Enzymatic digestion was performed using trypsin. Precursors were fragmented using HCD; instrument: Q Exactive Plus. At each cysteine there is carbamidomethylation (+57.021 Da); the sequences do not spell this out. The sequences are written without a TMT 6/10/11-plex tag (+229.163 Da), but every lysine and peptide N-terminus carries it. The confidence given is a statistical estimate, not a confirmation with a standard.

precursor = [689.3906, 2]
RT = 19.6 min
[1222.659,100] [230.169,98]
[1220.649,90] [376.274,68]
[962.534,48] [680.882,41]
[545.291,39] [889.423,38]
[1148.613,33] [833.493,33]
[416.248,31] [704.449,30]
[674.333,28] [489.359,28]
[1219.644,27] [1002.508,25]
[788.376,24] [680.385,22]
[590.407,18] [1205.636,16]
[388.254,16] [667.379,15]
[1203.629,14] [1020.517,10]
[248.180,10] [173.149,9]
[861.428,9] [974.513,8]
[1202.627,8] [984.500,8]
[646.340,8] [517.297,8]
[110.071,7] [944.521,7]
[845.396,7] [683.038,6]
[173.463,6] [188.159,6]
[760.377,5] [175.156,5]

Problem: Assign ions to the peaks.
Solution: 376.274 y1 | 489.359 y2 | 590.407 y3 | 704.449 y4 | 833.493 y5 | 962.534 y6 | 416.248 b1 | 545.291 b2 | 674.333 b3 | 788.376 b4 | 889.423 b5 | 1002.508 b6 | 944.521 y6-H2O | 984.500 b6-H2O | 388.254 a1 | 517.297 a2 | 646.340 a3 | 760.377 a4 | 861.428 a5 | 974.513 a6 | 680.385 p-H2O++ | 680.882 p-NH3++ | 230.169 intact tag

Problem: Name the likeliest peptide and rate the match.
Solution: WEENTIK
Confidence: very strong, 99%